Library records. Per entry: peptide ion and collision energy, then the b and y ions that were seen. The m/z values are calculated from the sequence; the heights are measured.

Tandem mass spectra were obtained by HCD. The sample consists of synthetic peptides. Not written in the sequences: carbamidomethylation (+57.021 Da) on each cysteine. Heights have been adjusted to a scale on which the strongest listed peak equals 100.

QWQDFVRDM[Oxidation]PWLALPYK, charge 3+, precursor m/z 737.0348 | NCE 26
147.1128	11	y1
315.1452	17	b2
407.2289	78	y3
494.2867	28	y8(2+)
520.3130	11	y4
591.3501	28	y5
703.3685	56	y11(2+)
704.4341	28	y6
752.9027	39	y12(2+)
826.4369	50	y13(2+)
883.9504	100	y14(2+)
947.9797	100	y15(2+)
987.5662	39	y8
1041.0193	17	y16(2+)

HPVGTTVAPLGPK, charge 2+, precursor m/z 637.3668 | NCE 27
147.1128	2	y1
235.1190	69	b2
244.1656	8	y2
301.1870	11	y3
334.1874	6	b3
492.2565	2	b5
511.3239	17	y5
568.8373	100	y12(2+)
582.3610	8	y6
681.4294	6	y7
763.4097	6	b8
782.4771	9	y8
883.5247	5	y9
940.5462	51	y10
973.5466	2	b10
1030.5680	4	b11
1039.6146	71	y11
1136.6674	29	y12

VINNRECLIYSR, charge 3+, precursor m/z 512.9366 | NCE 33
175.1190	8	y1
213.1598	5	b2
425.2143	11	y3
538.2984	7	y4
548.7820	1	y8(2+)
605.8035	6	y9(2+)
651.3824	3	y5
662.8250	100	y10(2+)
719.3670	37	y11(2+)
811.4131	3	y6
940.4557	3	y7